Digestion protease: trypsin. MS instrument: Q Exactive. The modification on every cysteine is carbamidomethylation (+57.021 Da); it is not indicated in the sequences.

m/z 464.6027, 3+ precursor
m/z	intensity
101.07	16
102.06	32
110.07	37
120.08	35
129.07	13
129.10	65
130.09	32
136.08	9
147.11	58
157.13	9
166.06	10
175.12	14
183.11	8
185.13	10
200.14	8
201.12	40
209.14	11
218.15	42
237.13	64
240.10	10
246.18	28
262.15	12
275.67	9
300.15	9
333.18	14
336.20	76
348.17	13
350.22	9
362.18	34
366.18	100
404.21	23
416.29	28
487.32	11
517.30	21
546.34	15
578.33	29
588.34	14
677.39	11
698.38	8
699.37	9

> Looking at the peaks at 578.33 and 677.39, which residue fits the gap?
The peaks are 99.06 apart, matching valine (V) with residue mass 99.07.

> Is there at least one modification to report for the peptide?
None.

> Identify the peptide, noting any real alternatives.
DIHVLVNNAGLVK
Probability correct: 99%
Also possible: -

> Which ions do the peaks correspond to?
110.07  imm(H)
129.10  y1-H2O
130.09  y1-NH3
147.11  y1
201.12  a2
246.18  y2
348.17  b3-H2O
350.22  int IHV
366.18  b3
416.29  y4
487.32  y5
578.33  b5
677.39  b6
698.38  y7-NH3